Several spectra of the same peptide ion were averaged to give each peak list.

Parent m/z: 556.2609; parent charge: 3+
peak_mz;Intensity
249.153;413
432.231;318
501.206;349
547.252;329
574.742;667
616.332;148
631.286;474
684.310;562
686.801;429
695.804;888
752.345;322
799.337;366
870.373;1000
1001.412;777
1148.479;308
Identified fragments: 432.23: y3 +AWR, 547.25: y4 +D, 684.31: y5 +H, 799.34: y6 +D, 870.37: y7 +A, 1001.41: y8 +M, 501.21: y8(2+), 1148.48: y9 +F, 574.74: y9(2+), 631.29: y10(2+) +L, 695.80: y11(2+) +E, 752.35: y12(2+) +L, 686.80: y11-18(2+), 249.15: a2
Candidate peptides:
* YLELFMADHDAWR - 0.99
Mods: none
Formula: C77H107N19O21S

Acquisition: Sampled organism(s): Zea mays. How were the ions fragmented? By CID.